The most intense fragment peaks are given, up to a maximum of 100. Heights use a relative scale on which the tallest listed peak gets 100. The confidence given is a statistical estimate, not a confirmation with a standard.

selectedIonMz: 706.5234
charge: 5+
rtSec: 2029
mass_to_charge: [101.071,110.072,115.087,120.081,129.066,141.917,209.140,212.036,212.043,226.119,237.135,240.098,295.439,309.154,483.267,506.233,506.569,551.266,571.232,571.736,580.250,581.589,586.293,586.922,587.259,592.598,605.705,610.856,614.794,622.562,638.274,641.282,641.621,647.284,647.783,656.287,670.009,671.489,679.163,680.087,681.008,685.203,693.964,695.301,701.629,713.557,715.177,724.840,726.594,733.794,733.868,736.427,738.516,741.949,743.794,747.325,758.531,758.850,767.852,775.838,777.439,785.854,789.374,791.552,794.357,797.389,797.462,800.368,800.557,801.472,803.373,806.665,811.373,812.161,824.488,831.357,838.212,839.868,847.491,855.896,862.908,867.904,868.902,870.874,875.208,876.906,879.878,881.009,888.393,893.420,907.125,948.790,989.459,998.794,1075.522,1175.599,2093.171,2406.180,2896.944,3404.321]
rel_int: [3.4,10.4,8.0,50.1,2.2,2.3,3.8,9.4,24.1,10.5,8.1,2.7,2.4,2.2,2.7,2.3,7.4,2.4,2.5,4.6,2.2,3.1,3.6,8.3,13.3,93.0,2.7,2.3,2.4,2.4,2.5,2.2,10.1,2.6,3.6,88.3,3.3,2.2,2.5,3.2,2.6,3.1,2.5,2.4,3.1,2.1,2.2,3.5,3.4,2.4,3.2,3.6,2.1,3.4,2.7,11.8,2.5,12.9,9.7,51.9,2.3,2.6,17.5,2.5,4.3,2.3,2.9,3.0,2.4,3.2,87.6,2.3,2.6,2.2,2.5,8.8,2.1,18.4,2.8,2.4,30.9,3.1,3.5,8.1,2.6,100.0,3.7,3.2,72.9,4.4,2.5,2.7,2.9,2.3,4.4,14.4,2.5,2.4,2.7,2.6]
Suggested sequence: NLSRDNRQENYGSAFPQGGENRNENEESTSK at M+1 0.90
Elemental formula: C141H219N49O58
Monoisotopic mass: 3526.5694 Da
Cleavages seen: 9 of 30
Protein match: Zinc finger protein with KRAB and SCAN domains 1 (ZKSCAN1, P17029)
Position in protein: 250-280
Organism: Homo sapiens
Stretches of unproven order: N1-D5, N6-S13, G19-E24, N25-E26, E27-K31
Ions assigned: {"y5": 551.266, "y7": 794.357, "y13^2": 747.325, "y14^2": 775.838, "y15^2": 839.868, "y16^2": 888.393, "y16^3": 592.598, "y17^3": 641.621, "b5": 586.293, "b13^2": 767.852, "b14^2": 803.373, "b15^2": 876.906, "b17^2": 989.459, "y15-NH3^2": 831.357, "y16-NH3^2": 879.878, "b13-H2O^2": 758.850, "b15-H2O^2": 867.904, "internal-PQ": 226.119, "immonium Q": 101.071, "immonium F": 120.081}

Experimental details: Organism(s): Homo sapiens. Sample details: strain: U2OS; material: cells; method: Q Exactive HF. The protease used was trypsin. Peptide fragmentation: HCD.